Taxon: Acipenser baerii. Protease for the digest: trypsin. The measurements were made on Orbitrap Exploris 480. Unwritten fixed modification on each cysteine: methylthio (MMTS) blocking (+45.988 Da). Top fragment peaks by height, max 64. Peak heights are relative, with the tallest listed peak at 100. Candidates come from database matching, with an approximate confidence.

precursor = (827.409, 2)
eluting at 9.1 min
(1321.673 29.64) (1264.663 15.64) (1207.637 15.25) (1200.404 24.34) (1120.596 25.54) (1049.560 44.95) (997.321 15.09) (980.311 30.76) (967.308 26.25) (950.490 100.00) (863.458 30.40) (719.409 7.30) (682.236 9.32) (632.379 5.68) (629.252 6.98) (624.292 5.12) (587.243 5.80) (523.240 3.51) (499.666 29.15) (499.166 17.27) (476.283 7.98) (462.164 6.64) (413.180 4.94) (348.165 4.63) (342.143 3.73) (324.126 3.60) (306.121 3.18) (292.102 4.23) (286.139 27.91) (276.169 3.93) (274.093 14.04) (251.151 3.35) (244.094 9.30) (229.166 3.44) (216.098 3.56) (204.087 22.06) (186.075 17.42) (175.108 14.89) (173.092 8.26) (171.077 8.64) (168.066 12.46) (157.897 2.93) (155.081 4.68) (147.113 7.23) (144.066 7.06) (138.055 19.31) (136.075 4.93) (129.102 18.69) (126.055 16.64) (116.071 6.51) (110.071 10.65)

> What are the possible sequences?
1) SSSAGGSAVSGSSGVTVTR, probability 99%

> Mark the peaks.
[(950.490, "y10"), (1049.560, "y11"), (863.458, "y9"), (1321.673, "y15"), (1120.596, "y12"), (1264.663, "y14"), (1207.637, "y13"), (244.094, "b3-H2O"), (476.283, "y4"), (719.409, "y7"), (587.243, "b8-H2O"), (632.379, "y6"), (276.169, "y2"), (216.098, "internal SAG")]

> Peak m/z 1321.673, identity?
m/z 1321.673, ion y15, the last 15 residues (GGSAVSGSSGVTVTR), charge 1+.

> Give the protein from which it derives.
Lamin-A (Lmna, A0AAD8CNI4, Acipenser oxyrinchus), residues 607 to 625.

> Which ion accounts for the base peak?
At m/z 950.490: y10, corresponding to the last 10 residues (SGSSGVTVTR), charge 1+.